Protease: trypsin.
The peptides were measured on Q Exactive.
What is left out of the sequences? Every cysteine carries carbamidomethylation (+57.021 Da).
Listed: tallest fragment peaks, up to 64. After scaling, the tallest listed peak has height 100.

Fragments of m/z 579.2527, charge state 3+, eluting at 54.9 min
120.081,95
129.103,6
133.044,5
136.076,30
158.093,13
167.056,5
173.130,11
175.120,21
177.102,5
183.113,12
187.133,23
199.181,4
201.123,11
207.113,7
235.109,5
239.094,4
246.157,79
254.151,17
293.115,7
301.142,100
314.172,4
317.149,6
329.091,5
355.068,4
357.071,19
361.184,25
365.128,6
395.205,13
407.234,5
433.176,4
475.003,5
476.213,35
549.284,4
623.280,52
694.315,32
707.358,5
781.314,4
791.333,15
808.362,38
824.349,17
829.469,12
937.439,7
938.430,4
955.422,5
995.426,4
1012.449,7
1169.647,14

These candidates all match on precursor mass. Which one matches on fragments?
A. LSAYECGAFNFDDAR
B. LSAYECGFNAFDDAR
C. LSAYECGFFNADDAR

B, which is LSAYECGFNAFDDAR.

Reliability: firm
Matched peaks:
- 120.081: immonium F
- 133.044: immonium C(cam)
- 136.076: immonium Y
- 158.093: y1-NH3
- 173.130: a2
- 175.120: y1
- 183.113: b2-H2O
- 201.123: b2
- 207.113: int(AY-CO)
- 235.109: int(AY)
- 246.157: y2
- 254.151: b3-H2O
- 293.115: int(YE)
- 361.184: y3
- 365.128: int(CGF)
- 476.213: y4
- 623.280: y5
- 694.315: y6
- 781.314: b7
- 791.333: y7-NH3
- 808.362: y7
- 955.422: y8
- 995.426: y9-NH3
- 1012.449: y9